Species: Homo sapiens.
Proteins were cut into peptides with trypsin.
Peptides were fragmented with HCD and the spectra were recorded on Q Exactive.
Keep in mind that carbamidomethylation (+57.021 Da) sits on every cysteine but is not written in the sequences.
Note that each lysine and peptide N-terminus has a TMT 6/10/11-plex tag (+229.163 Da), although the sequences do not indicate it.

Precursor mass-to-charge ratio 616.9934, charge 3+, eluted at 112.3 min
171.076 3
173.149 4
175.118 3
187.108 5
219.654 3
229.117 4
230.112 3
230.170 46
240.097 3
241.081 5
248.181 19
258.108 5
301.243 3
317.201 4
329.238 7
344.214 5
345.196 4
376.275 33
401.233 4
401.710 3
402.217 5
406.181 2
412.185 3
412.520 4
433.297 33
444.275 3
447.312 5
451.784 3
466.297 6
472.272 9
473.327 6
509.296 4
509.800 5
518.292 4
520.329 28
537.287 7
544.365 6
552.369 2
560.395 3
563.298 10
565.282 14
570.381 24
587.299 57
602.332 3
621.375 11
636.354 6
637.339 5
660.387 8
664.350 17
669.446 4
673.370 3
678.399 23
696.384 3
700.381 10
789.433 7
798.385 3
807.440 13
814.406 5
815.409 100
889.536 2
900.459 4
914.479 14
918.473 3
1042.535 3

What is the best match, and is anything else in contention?
NGADIDVQEGTSGK (near certain)

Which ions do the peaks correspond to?
229.117,internal DI
230.112,internal QE-28
230.170,intact tag
240.097,internal QE-18
258.108,internal QE
344.214,b1
376.275,y1
401.233,b2
433.297,y2
444.275,a3
472.272,b3
520.329,y3
587.299,b4
621.375,y4
660.387,y5-18
678.399,y5
700.381,b5
789.433,y6-18
798.385,b6-17
807.440,y6
815.409,b6
914.479,b7
918.473,y7-17
1042.535,b8
Further peaks fit a co-eluting peptide: DGYVPPK (2+), giving b2 402.217, y2 473.327, b3 565.282, y3 570.381, b4 664.350, y4 669.446, y6 889.536